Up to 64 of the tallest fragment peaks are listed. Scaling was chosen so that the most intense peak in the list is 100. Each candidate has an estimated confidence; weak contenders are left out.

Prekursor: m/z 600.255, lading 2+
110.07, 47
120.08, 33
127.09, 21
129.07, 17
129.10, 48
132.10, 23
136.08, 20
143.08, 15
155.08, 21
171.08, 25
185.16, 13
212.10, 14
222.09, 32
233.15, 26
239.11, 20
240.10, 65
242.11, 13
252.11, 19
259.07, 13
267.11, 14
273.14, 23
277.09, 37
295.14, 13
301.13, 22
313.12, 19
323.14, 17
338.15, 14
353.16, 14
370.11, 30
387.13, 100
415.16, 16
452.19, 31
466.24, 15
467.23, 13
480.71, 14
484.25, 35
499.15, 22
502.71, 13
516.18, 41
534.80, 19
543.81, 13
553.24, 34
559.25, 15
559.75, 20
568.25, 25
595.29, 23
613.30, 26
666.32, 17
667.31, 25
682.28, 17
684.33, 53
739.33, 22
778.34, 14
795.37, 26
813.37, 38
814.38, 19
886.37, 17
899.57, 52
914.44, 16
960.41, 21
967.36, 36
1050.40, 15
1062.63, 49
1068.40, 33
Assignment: (-17.03)-QQM(+15.99)EAEHNTL (prob. 99%)
Mods: cyclisation to pyroglutamate on the N-terminus and oxidation on M3 | Chemical formula: C48H74N14O20S | Monoisotopic mass: 1198.4925 Da | Bonds covered: 7 of 9 | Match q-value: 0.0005 | Measured neutral mass: 1198.495 Da | Order taken from the database: Q1-Q2, H7-N8
Assignments:
110.07, 47 immonium H
120.08, 33 unknown
127.09, 21 unknown
129.07, 17 unknown
129.10, 48 unknown
132.10, 23 y1
136.08, 20 unknown
143.08, 15 unknown
155.08, 21 unknown
171.08, 25 unknown
185.16, 13 unknown
212.10, 14 a2
222.09, 32 b2-H2O
233.15, 26 y2
239.11, 20 internal-EH-CO
240.10, 65 b2
242.11, 13 unknown
252.11, 19 internal-HN
259.07, 13 internal-M(+15.99)E-H2O
267.11, 14 internal-EH
273.14, 23 unknown
277.09, 37 internal-M(+15.99)E
295.14, 13 unknown
301.13, 22 unknown
313.12, 19 unknown
323.14, 17 b3-CH4SO
338.15, 14 internal-AEH
353.16, 14 internal-HNT
370.11, 30 b3-NH3
387.13, 100 b3
415.16, 16 unknown
452.19, 31 unknown
466.24, 15 y4-H2O
467.23, 13 y4-NH3
480.71, 14 y8++
484.25, 35 y4
499.15, 22 b4-NH3
502.71, 13 unknown
516.18, 41 b4
534.80, 19 unknown
543.81, 13 unknown
553.24, 34 unknown
559.25, 15 unknown
559.75, 20 unknown
568.25, 25 unknown
595.29, 23 y5-H2O
613.30, 26 y5
666.32, 17 y6-H2O
667.31, 25 y6-NH3
682.28, 17 unknown
684.33, 53 y6
739.33, 22 unknown
778.34, 14 unknown
795.37, 26 y7-H2O
813.37, 38 y7
814.38, 19 unknown
886.37, 17 unknown
899.57, 52 unknown
914.44, 16 unknown
960.41, 21 y8
967.36, 36 b8
1050.40, 15 b9-H2O
1062.63, 49 unknown
1068.40, 33 b9

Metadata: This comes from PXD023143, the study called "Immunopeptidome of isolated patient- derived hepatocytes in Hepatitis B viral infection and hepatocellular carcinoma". Source organism: Homo sapiens. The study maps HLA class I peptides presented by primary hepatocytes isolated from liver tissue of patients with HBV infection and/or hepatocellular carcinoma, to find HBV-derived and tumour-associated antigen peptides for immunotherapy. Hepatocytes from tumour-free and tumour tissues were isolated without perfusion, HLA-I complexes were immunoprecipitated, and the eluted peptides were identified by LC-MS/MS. Conditions of this sample: extract: HLA-I bound peptides (immunoprecipitation). Digestion protocol: none (no protease). Peptides were fragmented with HCD and the spectra were recorded on Orbitrap Fusion Lumos.